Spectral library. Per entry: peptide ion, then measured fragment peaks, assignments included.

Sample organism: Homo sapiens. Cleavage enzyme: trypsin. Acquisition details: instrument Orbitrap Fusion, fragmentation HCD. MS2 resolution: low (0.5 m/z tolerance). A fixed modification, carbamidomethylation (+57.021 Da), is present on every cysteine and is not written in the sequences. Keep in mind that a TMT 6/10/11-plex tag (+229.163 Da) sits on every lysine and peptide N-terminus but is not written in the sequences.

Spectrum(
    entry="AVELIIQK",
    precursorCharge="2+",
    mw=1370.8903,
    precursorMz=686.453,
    mz=[136.1, 158.1, 173.2, 175.1, 176.1, 186.2, 188.2, 229.3, 230.2, 231.2, 243.2, 248.2, 273.2, 301.3, 302.2, 315.3, 328.2, 329.3, 330.3, 342.3, 343.3, 345.3, 372.3, 376.3, 377.3, 384.2, 400.3, 408.3, 443.4, 445.3, 446.4, 457.3, 463.4, 471.3, 473.4, 475.4, 487.4, 490.5, 501.4, 504.4, 514.4, 529.4, 530.3, 538.4, 542.4, 543.4, 544.3, 548.9, 561.4, 570.5, 571.4, 572.5, 573.4, 578.4, 585.5, 587.5, 613.6, 614.5, 615.6, 617.5, 627.8, 642.5, 643.6, 658.4, 663.7, 668.6, 670.4, 677.7, 691.6, 698.5, 727.6, 730.6, 755.6, 756.5, 785.5, 798.5, 843.7, 844.6, 845.7, 868.7, 898.7, 901.6, 950.9, 972.7, 996.7, 997.6, 1027.7, 1029.7, 1071.8, 1084.7, 1142.8, 1196.9, 1197.8, 1199.8, 1213.8, 1214.8, 1215.8, 1216.8, 1217.8, 1218.8],
    intensity=[8, 11, 8, 23, 9, 6, 8, 8, 100, 8, 6, 27, 14, 47, 8, 11, 7, 9, 12, 7, 16, 21, 10, 47, 8, 6, 28, 7, 8, 7, 7, 8, 15, 12, 6, 8, 7, 7, 8, 34, 16, 50, 8, 7, 6, 6, 6, 8, 6, 7, 17, 7, 12, 11, 12, 7, 12, 15, 6, 36, 13, 48, 8, 14, 6, 7, 8, 23, 10, 11, 8, 24, 58, 8, 13, 6, 20, 7, 6, 30, 7, 8, 9, 26, 15, 7, 11, 14, 18, 12, 21, 7, 7, 6, 35, 53, 30, 39, 42, 7],
    annotation=["", "", "", "", "", "", "", "", "", "", "", "", "a1", "b1", "", "", "", "", "", "", "", "", "a2", "y1", "y1 13C", "", "b2", "", "", "", "", "", "", "", "", "", "y2-NH3", "", "a3", "y2", "", "b3", "b3 13C", "", "", "", "", "", "", "", "", "", "", "", "", "", "", "a4", "", "y3", "", "b4", "b4 13C", "", "", "", "", "precursor-H2O 2+", "", "", "a5", "y4", "b5", "b5 13C", "", "", "y5", "y5 13C", "", "b6", "", "", "", "y6", "b7", "b7 13C", "", "", "y7", "", "", "", "", "", "", "", "", "", "", ""]
)
Est. probability: 0.99

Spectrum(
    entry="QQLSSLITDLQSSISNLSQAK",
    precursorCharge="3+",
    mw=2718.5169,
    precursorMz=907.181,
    mz=[198.1, 199.1, 201.2, 202.1, 216.2, 217.1, 230.2, 242.1, 282.4, 300.2, 312.2, 315.2, 330.4, 353.1, 358.2, 369.5, 373.6, 376.3, 377.5, 378.5, 415.2, 434.7, 435.7, 444.1, 447.4, 448.4, 458.2, 486.3, 487.5, 500.5, 527.3, 542.5, 551.2, 558.3, 567.7, 571.3, 572.3, 575.5, 576.4, 599.4, 600.5, 627.5, 636.5, 644.4, 647.4, 657.9, 662.5, 663.4, 665.6, 686.5, 687.5, 703.9, 747.6, 755.5, 756.5, 773.5, 774.5, 775.6, 776.7, 856.6, 858.6, 868.6, 869.6, 870.4, 873.5, 886.6, 887.5, 888.4, 889.6, 890.6, 897.2, 931.9, 958.7, 959.7, 972.8, 976.7, 977.7, 978.6, 999.7, 1000.7, 1001.7, 1072.8, 1089.7, 1090.7, 1091.8, 1100.7, 1101.7, 1176.8, 1177.8, 1215.8, 1216.8, 1217.8, 1246.9, 1247.8, 1263.8, 1264.8, 1328.9, 1329.8, 1457.9, 1545.0],
    intensity=[11, 11, 10, 9, 12, 9, 13, 12, 7, 9, 15, 14, 14, 11, 9, 13, 7, 66, 12, 14, 7, 34, 12, 19, 53, 21, 12, 19, 8, 30, 9, 10, 20, 9, 8, 10, 7, 37, 11, 37, 14, 10, 8, 10, 6, 8, 100, 51, 11, 29, 7, 6, 8, 20, 13, 43, 20, 23, 11, 10, 10, 19, 7, 7, 8, 92, 77, 17, 42, 33, 10, 8, 8, 17, 7, 75, 36, 12, 66, 60, 10, 12, 18, 9, 10, 19, 22, 12, 10, 71, 55, 7, 6, 10, 25, 12, 15, 28, 13, 7],
    annotation=["", "", "", "", "", "", "", "", "", "", "", "", "a1", "", "b1", "", "", "y1", "y1 13C", "", "", "", "", "", "y2", "y2 13C", "", "b2", "", "b7 2+", "", "", "", "", "", "", "", "y3", "y3 13C", "b3", "b3 13C", "", "", "", "", "", "y4", "y4 13C", "", "b4", "", "", "", "b5-H2O", "", "b5", "b5 13C", "y5", "y5 13C", "", "a6", "b6-H2O", "", "", "", "b6", "", "", "y6", "", "", "", "y7-H2O", "", "", "y7", "y7 13C", "", "b7", "", "", "", "y8", "y8 13C", "", "b8", "", "y9", "y9 13C", "b9", "b9 13C", "", "", "", "y10", "y10 13C", "b10", "", "", ""]
)
Est. probability: 0.99

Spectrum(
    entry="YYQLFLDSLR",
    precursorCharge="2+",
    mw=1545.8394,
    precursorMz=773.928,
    mz=[136.1, 158.1, 169.1, 173.2, 175.2, 176.1, 186.2, 188.2, 198.2, 201.1, 226.2, 227.2, 228.2, 229.2, 230.2, 233.2, 248.2, 261.2, 271.2, 279.1, 280.2, 288.3, 292.2, 298.2, 301.2, 316.2, 340.2, 352.5, 357.2, 358.3, 365.3, 375.2, 376.2, 393.3, 396.2, 399.3, 400.7, 401.5, 405.3, 436.4, 455.2, 472.5, 473.3, 474.3, 485.3, 486.4, 490.4, 504.4, 528.4, 529.3, 536.8, 556.4, 557.4, 573.4, 586.5, 602.2, 603.4, 631.4, 656.5, 684.4, 685.4, 703.5, 704.5, 733.5, 750.4, 752.3, 765.3, 766.2, 769.5, 796.6, 797.5, 798.4, 863.6, 871.5, 872.6, 916.6, 944.6, 945.5, 971.7, 991.6, 1057.7, 1099.7, 1100.7, 1154.7, 1155.7, 1172.7, 1173.7, 1231.8, 1241.8, 1259.7, 1317.8, 1371.8, 1372.9, 1374.7, 1388.8, 1389.9, 1390.9, 1391.8, 1392.9, 1393.9],
    intensity=[7, 10, 8, 11, 44, 5, 4, 4, 5, 8, 22, 5, 6, 8, 51, 4, 4, 4, 6, 23, 7, 7, 8, 5, 5, 6, 4, 4, 3, 7, 23, 100, 16, 35, 4, 3, 6, 5, 4, 4, 4, 6, 11, 4, 4, 4, 5, 4, 10, 3, 4, 41, 6, 5, 5, 4, 9, 4, 10, 44, 7, 25, 15, 4, 13, 4, 12, 4, 7, 4, 53, 7, 13, 10, 9, 5, 39, 8, 6, 16, 10, 4, 4, 37, 10, 46, 7, 4, 5, 9, 16, 5, 6, 5, 30, 56, 24, 31, 30, 7],
    annotation=["imm. Y", "y1-NH3", "", "", "y1", "", "", "", "", "", "", "", "", "", "", "", "", "", "y2-NH3", "", "", "y2", "", "", "", "", "", "", "y3-H2O", "y3-NH3", "a1", "y3", "y3 13C", "b1", "", "", "", "", "", "", "", "", "y4-NH3", "y4-NH3 13C", "", "", "y4", "", "a2", "", "", "b2", "b2 13C", "", "y5-NH3", "", "y5", "", "a3", "b3", "b3 13C", "", "", "y6-NH3", "y6", "", "", "", "a4", "", "b4", "b4 13C", "y7", "", "", "a5", "b5", "b5 13C", "", "y8", "b6", "", "", "y9", "y9 13C", "b7", "b7 13C", "", "b8-H2O", "b8", "", "", "b9", "", "", "", "", "", "", ""]
)
Est. probability: 0.99

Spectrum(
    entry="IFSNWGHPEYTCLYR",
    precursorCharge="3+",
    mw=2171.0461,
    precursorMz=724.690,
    mz=[159.1, 167.1, 175.1, 199.1, 227.2, 229.2, 230.2, 235.1, 248.2, 315.3, 343.3, 376.3, 377.3, 380.6, 390.2, 425.2, 473.4, 474.4, 475.4, 489.4, 490.4, 491.4, 505.2, 513.9, 522.4, 536.3, 542.3, 544.4, 546.4, 551.4, 570.4, 577.5, 594.4, 601.4, 609.9, 610.8, 611.5, 626.6, 627.4, 643.4, 644.3, 645.2, 646.5, 649.3, 651.3, 663.6, 667.6, 673.4, 691.5, 692.5, 706.6, 712.4, 713.4, 715.7, 717.5, 730.5, 731.5, 746.6, 748.4, 757.5, 758.4, 764.5, 781.6, 788.5, 802.6, 805.5, 806.5, 831.6, 832.6, 838.1, 843.7, 844.6, 849.6, 850.6, 861.5, 872.5, 875.5, 876.5, 877.6, 878.6, 906.5, 917.6, 918.5, 934.6, 935.6, 982.5, 986.5, 1004.5, 1005.5, 1007.9, 1043.6, 1044.7, 1071.6, 1072.7, 1083.6, 1084.5, 1101.6, 1102.6, 1290.8, 1295.7],
    intensity=[11, 8, 12, 6, 9, 5, 22, 4, 12, 7, 9, 17, 6, 4, 6, 4, 10, 4, 4, 4, 12, 4, 5, 6, 8, 5, 4, 5, 4, 7, 5, 11, 4, 6, 4, 5, 7, 4, 5, 5, 4, 4, 4, 5, 4, 6, 5, 5, 32, 12, 4, 8, 4, 9, 4, 6, 5, 4, 4, 4, 4, 4, 4, 4, 5, 15, 4, 6, 4, 6, 5, 5, 14, 4, 4, 4, 22, 8, 20, 6, 4, 10, 4, 66, 17, 4, 4, 20, 7, 5, 6, 4, 8, 5, 4, 8, 100, 36, 4, 5],
    annotation=["imm. W", "", "y1", "", "", "", "", "", "", "a1", "b1", "", "", "", "", "", "", "", "", "", "b2", "b2 13C", "", "", "", "b7 2+", "", "", "", "y8 2+", "", "b3", "", "", "", "", "", "", "", "", "", "", "", "", "", "", "", "", "b4", "b4 13C", "", "y5", "y5 13C", "", "", "", "", "", "", "", "", "", "b11 2+", "", "", "", "", "", "", "", "", "", "a5", "", "b12 2+", "", "y6", "y6 13C", "b5", "b5 13C", "", "b6-NH3", "b6-NH3 13C", "b6", "b6 13C", "", "", "y7", "y7 13C", "", "", "", "b7", "b7 13C", "", "", "y8", "y8 13C", "", "y10"]
)
Est. probability: 0.99

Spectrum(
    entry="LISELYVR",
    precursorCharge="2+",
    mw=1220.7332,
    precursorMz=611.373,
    mz=[120.1, 136.1, 142.1, 157.3, 158.1, 175.2, 176.2, 188.1, 211.9, 217.1, 229.2, 230.2, 235.2, 248.2, 253.0, 257.1, 263.2, 274.2, 315.3, 316.2, 330.3, 331.3, 343.3, 376.4, 377.3, 393.4, 397.3, 400.5, 407.8, 420.2, 428.3, 430.4, 431.4, 437.6, 447.4, 454.4, 456.4, 458.3, 473.4, 475.3, 476.4, 489.5, 490.4, 493.1, 504.4, 515.5, 524.5, 525.5, 536.2, 543.4, 550.4, 561.5, 571.4, 572.4, 575.6, 579.4, 589.8, 596.4, 602.4, 613.5, 619.4, 626.5, 644.5, 645.2, 654.4, 655.4, 656.5, 662.3, 672.5, 673.4, 674.3, 679.4, 702.4, 705.5, 715.4, 757.6, 766.5, 767.5, 785.5, 786.6, 800.6, 803.6, 842.6, 879.5, 880.5, 920.7, 948.6, 949.7, 992.7, 1019.7, 1046.7, 1047.6, 1048.7, 1049.7, 1063.7, 1064.7, 1065.7, 1066.7, 1067.7, 1068.6],
    intensity=[6, 44, 9, 5, 13, 77, 8, 5, 4, 4, 8, 77, 10, 12, 7, 21, 7, 5, 28, 5, 12, 6, 53, 22, 7, 5, 6, 6, 7, 11, 6, 10, 5, 5, 9, 4, 21, 4, 11, 13, 5, 5, 8, 6, 9, 4, 4, 6, 5, 17, 36, 4, 16, 5, 5, 11, 6, 9, 8, 5, 5, 6, 11, 5, 7, 4, 8, 5, 84, 9, 4, 4, 5, 4, 4, 14, 25, 7, 100, 15, 7, 5, 14, 49, 7, 10, 52, 5, 26, 4, 13, 14, 6, 10, 52, 76, 35, 57, 61, 8],
    annotation=["", "imm. Y", "", "", "y1-NH3", "y1", "", "", "", "", "", "", "", "", "", "y2-NH3", "", "y2", "a1", "", "", "", "b1", "", "", "", "", "", "", "y3-NH3", "", "", "", "", "", "", "b2", "", "", "", "", "", "", "", "", "a3", "", "b3-H2O", "", "b3", "y4", "", "", "", "", "", "", "", "precursor-H2O 2+", "", "", "", "a4", "", "b4-H2O", "", "", "", "b4", "b4 13C", "", "y5", "", "", "", "a5", "y6", "", "b5", "b5 13C", "", "", "", "y7", "y7 13C", "", "b6", "b6 13C", "", "", "", "b7", "b7 13C", "", "", "", "", "", "", ""]
)
Est. probability: 0.99